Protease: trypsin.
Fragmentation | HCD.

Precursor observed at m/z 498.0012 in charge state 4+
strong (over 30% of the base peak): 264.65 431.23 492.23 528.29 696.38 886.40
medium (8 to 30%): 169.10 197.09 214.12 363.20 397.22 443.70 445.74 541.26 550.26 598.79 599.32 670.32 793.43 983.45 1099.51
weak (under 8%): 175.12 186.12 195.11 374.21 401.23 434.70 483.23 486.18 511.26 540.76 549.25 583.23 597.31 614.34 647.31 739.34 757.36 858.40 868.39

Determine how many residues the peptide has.
It contains 19 residues.

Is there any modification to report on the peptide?
No, there is none to report.

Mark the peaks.
175.12 y1 | 374.21 y3 | 431.23 y4 | 528.29 y5 | 264.65 y5++ | 696.38 y7 | 793.43 y8 | 397.22 y8++ | 445.74 y9++ | 511.26 y15+++ | 214.12 b2 | 614.34 b5 | 1099.51 b10 | 550.26 b10++ | 598.79 b11++ | 647.31 b12++ | 197.09 b2-NH3 | 597.31 b5-NH3 | 541.26 b10-H2O++ | 186.12 a2 | 169.10 internal-PA | 195.11 internal-PP | 363.20 internal-PPPA | 401.23 internal-PFR | 486.18 internal-PGDSE | 583.23 internal-PGDSEP | 670.32 internal-PFRPGD

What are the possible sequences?
VNPFRPGDSEPPPAPGAQR
P(correct): 0.99

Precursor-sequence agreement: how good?
The error is -5.4 ppm, given a calculated m/z of 498.0039.

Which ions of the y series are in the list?
y1, y3, y4, y5, y7, y8, y9 and y15.